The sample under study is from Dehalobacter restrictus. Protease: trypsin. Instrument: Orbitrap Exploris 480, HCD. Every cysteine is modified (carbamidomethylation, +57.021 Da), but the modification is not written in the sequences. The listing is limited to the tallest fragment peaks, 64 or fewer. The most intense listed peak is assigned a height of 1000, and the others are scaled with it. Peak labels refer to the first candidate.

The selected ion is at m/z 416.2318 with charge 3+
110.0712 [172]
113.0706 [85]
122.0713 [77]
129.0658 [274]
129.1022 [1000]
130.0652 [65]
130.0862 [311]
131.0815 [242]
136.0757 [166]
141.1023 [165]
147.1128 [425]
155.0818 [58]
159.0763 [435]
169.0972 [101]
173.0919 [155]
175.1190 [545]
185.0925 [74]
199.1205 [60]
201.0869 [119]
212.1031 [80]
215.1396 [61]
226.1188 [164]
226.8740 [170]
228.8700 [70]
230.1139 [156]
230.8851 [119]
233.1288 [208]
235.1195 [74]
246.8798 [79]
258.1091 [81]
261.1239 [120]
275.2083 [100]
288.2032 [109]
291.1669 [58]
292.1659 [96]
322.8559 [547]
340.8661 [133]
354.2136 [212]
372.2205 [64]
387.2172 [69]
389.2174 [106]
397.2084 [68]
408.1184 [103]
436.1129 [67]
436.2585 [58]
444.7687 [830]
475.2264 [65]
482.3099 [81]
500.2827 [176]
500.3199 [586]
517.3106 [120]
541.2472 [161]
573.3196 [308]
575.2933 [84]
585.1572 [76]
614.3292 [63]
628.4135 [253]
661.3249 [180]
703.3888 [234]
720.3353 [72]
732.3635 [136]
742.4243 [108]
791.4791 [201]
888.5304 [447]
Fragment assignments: 147.1128 = y1 +K; 275.2083 = y2 +K; 500.3199 = y4 +PQ; 628.4135 = y5 +K; 791.4791 = y6 +Y; 888.5304 = y7 +P; 444.7687 = y7^2+; 573.3196 = y10^2+ +GAE; 159.0763 = b2 +TG; 230.1139 = b3 +A; 129.1022 = y1-H2O; 130.0862 = y1-NH3; 482.3099 = y4-H2O; 436.2585 = y7-NH3^2+; 500.2827 = y8-H2O^2+; 212.1031 = b3-H2O; 131.0815 = a2; 129.0658 = internal-GA; 173.0919 = internal-AE-CO; 201.0869 = internal-AE; 226.1188 = internal-PQ; 233.1288 = internal-PY-CO; 258.1091 = internal-GAE; 261.1239 = internal-PY; 292.1659 = internal-YK; 354.2136 = internal-KPQ; 389.2174 = internal-PYK; 614.3292 = internal-PYKPQ; 742.4243 = internal-PYKPQK; 136.0757 = immonium Y
Putative peptide: TGAEPYKPQKK, probability 99%
Chemical formula: C56H91N15O17
Monoisotopic mass: 1245.6717 Da
Precursor error: +1.5 ppm
Matched intensity: 64%
Bond coverage: 9 of 10
Protein match: DUF1015 family protein (GQ588_01345, A0A857DFU2)
Residues: 283-293
Taxon: Dehalobacter restrictus
Order not shown by the fragments: P8-Q9